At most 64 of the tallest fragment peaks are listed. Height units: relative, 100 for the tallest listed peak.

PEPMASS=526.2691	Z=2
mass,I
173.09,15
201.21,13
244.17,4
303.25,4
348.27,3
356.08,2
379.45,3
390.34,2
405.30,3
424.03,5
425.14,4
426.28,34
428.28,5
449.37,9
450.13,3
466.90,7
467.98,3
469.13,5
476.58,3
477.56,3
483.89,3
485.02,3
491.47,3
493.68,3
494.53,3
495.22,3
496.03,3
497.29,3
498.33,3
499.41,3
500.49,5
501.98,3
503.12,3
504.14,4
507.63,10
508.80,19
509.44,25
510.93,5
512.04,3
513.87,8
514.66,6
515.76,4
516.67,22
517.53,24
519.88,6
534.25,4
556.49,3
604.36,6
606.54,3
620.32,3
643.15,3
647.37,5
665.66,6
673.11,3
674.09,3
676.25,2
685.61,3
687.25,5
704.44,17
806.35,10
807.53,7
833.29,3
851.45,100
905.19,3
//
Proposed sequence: SIFGIEEEK
Match confidence: 0.98
Competing matches: n/a
PTMs: none | Chemical formula: C47H74N10O17 | Precursor error: +0.3 ppm | Measured neutral mass: 1050.524 Da
Interpreted peaks:
534.25 y4
704.44 y6
851.45 y7
426.28 y7²⁺
201.21 b2
348.27 b3
173.09 a2
517.53 parent-H2O²⁺

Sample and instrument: The study's record names Bathymodiolus thermophilus and Bathymodiolus azoricus. Conditions of this sample: material: gill tissue. Proteins were digested with trypsin. Fragment m/z values are accurate only to about 0.5.